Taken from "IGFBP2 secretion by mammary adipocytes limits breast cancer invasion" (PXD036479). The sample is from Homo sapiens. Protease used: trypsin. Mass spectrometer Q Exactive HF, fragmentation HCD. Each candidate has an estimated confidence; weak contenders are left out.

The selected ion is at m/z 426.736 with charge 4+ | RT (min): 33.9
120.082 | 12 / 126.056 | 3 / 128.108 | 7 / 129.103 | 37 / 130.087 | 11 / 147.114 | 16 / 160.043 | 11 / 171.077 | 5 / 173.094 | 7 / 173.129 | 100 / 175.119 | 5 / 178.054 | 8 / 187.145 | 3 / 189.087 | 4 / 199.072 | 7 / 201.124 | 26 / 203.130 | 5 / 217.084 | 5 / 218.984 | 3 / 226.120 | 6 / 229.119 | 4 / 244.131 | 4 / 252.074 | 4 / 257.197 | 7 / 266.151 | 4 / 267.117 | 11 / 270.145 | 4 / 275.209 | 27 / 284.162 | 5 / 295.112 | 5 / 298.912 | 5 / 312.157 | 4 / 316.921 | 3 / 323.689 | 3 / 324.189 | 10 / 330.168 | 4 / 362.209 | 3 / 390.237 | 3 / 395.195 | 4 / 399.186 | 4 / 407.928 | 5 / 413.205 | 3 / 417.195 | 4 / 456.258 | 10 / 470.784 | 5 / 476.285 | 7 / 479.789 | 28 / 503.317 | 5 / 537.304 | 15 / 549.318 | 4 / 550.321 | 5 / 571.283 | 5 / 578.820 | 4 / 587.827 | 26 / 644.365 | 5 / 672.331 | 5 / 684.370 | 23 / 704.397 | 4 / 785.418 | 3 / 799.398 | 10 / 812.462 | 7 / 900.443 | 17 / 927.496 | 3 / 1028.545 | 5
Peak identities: 147.11 = y1 +K; 275.21 = y2 +K; 390.24 = y3 +D; 503.32 = y4 +I; 479.79 = y8²⁺; 537.30 = y9²⁺ +D; 587.83 = y10²⁺ +T; 644.37 = y11²⁺ +I; 201.12 = b2 +TV; 330.17 = b3 +E; 417.20 = b4 +S; 129.10 = y1-H2O; 130.09 = y1-NH3; 257.20 = y2-H2O; 470.78 = y8-H2O²⁺; 578.82 = y10-H2O²⁺; 312.16 = b3-H2O; 399.19 = b4-H2O; 173.13 = a2; 189.09 = int. ES-CO; 199.07 = int. ES-H2O; 217.08 = int. ES; 229.12 = int. VE; 244.13 = int. DK; 456.26 = int. DIRA
Proposed peptide: TVESITDIRADIDKK, probability 99%
Explained intensity: 60%
Taxon: Homo sapiens